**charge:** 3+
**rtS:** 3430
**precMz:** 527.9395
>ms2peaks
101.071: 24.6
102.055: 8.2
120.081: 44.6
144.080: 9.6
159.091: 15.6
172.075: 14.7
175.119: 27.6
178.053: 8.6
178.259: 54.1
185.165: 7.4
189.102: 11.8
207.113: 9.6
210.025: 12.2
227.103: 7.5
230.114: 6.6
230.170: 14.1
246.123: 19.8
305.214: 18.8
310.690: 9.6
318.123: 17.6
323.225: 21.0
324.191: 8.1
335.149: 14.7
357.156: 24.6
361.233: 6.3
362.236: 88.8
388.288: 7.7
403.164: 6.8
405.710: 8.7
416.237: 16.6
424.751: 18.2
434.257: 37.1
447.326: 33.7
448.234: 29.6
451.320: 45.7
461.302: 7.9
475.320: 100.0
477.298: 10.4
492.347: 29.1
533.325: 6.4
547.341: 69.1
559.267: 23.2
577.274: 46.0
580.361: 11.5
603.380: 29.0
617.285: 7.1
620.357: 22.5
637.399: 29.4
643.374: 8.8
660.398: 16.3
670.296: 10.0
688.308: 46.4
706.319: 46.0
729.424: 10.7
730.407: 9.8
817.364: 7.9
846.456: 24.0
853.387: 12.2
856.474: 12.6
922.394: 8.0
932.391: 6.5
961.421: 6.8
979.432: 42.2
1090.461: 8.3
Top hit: (+304.21)-GLQGS(-18.01)FEELC(+57.02)R - tentative or (+304.21)-GLQGSFE(-18.01)ELC(+57.02)R - doubtful
Protein: Long-chain-fatty-acid--CoA ligase 1 (Acsl1, P41216); Position in protein: 617-627; Organism: Mus musculus; Measured neutral mass: 1580.797 Da
Explained peaks (top candidate): immonium Q (101.071) | immonium E (102.055) | immonium F (120.081) | y1 (175.119) | cleaved tag (305.214) | y2-NH3 (318.123) | y2 (335.149) | b1 (362.236) | internal ELC(+57.02) (403.164) | a2 (447.326) | y3 (448.234) | b2 (475.320) | y4-H2O (559.267) | y4 (577.274) | b3 (603.380) | b4-NH3 (643.374) | b4 (660.398) | y5-H2O (688.308) | y5 (706.319) | b5 (729.424) | y6 (853.387) | y8-H2O (961.421) | y8 (979.432) | y9-NH3 (1090.461)

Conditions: Biological source: Mus musculus. Conditions of this sample: material: heart. Protease: trypsin. Fragmentation by HCD; spectra measured on Orbitrap Fusion Lumos.